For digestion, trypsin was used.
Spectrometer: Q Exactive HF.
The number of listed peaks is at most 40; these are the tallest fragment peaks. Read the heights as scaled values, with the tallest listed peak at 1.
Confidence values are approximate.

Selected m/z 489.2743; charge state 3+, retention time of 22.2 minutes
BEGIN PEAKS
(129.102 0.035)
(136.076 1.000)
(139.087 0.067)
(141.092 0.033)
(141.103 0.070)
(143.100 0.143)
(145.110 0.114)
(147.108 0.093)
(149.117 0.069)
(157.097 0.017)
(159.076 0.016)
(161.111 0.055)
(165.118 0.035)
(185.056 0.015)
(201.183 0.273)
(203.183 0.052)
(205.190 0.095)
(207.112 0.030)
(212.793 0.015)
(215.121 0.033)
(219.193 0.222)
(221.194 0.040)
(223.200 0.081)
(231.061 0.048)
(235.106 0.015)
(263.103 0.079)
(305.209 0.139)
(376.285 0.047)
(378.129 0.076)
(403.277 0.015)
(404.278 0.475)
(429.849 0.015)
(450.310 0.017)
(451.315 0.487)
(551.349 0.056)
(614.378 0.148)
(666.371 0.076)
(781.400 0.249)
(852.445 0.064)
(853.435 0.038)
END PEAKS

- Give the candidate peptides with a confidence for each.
  [iTRAQ8plex]-VFDDAYK[iTRAQ8plex]
Certainty: 0.99

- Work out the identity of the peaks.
  451.315 [y1+], 614.378 [y2+], 404.278 [b1+], 551.349 [b2+], 666.371 [b3+], 781.400 [b4+], 376.285 [a1+], 207.112 [AY-CO internal], 231.061 [DD internal], 235.106 [AY internal], 263.103 [FD internal], 378.129 [FDD internal], 136.076 [immonium Y], 305.209 [cleaved tag]

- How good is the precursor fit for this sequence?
  m/z calculated: 489.2764. Resulting error: -4.3 ppm.